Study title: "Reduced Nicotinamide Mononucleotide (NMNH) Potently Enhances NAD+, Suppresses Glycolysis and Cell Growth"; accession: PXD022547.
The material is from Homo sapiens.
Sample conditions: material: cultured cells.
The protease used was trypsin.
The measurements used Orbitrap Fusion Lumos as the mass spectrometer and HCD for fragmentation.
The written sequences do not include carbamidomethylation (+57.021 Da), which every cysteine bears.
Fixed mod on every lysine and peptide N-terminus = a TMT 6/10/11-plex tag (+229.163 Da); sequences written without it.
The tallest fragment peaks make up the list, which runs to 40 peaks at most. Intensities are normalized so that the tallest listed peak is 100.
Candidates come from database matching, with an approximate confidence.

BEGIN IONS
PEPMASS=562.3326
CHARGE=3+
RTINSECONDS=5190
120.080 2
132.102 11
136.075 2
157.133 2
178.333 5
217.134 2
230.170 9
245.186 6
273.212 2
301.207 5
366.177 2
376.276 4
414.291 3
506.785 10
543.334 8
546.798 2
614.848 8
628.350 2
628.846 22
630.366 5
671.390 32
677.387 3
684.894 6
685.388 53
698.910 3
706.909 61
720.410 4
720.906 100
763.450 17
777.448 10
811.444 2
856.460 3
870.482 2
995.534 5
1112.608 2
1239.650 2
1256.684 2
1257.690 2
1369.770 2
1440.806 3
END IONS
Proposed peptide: ALESPERPFLAIL (almost certain)
Elemental formula: C76[13C]4H130N17[15N]O21
Calculated monoisotopic mass: 1683.9762 Da
Error: -0.2 ppm
Explained intensity: 63%
Protein match: Phosphoglycerate kinase 1 (PGK1, P00558)
Measured neutral mass: 1683.976 Da
Annotated peaks: 120.08: F immonium | 132.10: y1 | 230.17: whole tag | 245.19: y2 | 273.21: a1 | 301.21: b1 | 414.29: b2 | 506.79: b7++ | 543.33: b3 | 546.80: b8-NH3++ | 628.85: b9++ | 630.37: b4 | 685.39: b10++ | 720.91: b11++ | 777.45: b12++ | 856.46: b6 | 995.53: b7-NH3 | 1239.65: b9-NH3 | 1256.68: b9 | 1257.69: b9 13C | 1369.77: b10 | 1440.81: b11